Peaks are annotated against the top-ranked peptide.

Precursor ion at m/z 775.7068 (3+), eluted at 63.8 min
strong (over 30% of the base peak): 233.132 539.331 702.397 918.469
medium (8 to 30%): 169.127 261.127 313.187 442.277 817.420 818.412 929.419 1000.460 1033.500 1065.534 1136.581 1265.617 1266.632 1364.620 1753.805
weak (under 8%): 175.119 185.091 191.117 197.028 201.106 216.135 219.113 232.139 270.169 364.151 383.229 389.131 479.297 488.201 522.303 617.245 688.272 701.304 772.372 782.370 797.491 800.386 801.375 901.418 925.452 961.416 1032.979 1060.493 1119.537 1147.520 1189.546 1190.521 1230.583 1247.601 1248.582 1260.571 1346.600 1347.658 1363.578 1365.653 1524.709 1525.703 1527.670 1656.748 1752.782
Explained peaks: 175.119 = y(1), 185.091 = PS internal, 191.117 = AF-CO internal, 216.135 = SK internal, 219.113 = AF internal, 232.139 = y(2), 233.132 = a(2), 261.127 = b(2), 270.169 = y(5)²⁺, 313.187 = PSK internal, 364.151 = FTD internal, 389.131 = PMC[Carbamidomethyl] internal, 442.277 = y(4), 488.201 = PMC[Carbamidomethyl]V internal, 522.303 = y(5)-NH3, 539.331 = y(5), 617.245 = PMC[Carbamidomethyl]VE internal, 702.397 = y(6), 800.386 = y(7)-NH3, 817.420 = y(7), 918.469 = y(8), 961.416 = b(8), 1032.979 = y(18)²⁺, 1060.493 = b(9), 1065.534 = y(9), 1119.537 = y(10)-NH3, 1136.581 = y(10), 1189.546 = b(10), 1247.601 = y(11)-H2O, 1248.582 = y(11)-NH3, 1260.571 = b(11), 1265.617 = y(11), 1347.658 = y(12)-NH3, 1524.709 = y(13), 1525.703 = y(13)+i, 1752.782 = y(15)
Plausible peptides: {"M[Oxidation]IPSKPMC[Carbamidomethyl]VEAFTDYPPLGR": "very strong"}
Molecular formula: C103H161N25O30S3
Theoretical neutral mass: 2324.1003 Da
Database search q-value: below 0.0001
Residues the ladder does not order: M1-I2, P3-K5, P6-M7, P17-L18

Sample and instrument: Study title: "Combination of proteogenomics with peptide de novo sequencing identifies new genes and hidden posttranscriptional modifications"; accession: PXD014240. Organism(s): Sordaria macrospora. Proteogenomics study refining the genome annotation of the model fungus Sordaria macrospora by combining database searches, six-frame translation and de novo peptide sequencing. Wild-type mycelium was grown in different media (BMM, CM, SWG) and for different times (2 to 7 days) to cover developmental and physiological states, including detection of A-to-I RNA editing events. Sample conditions: strain: R19027 (wild type); genotype: wild type; genome: PRJNA391581; material: mycelium; time: 7 days; medium: BMM liquid medium; method: trypsin digestion, pH 8. Proteolysis was carried out with trypsin.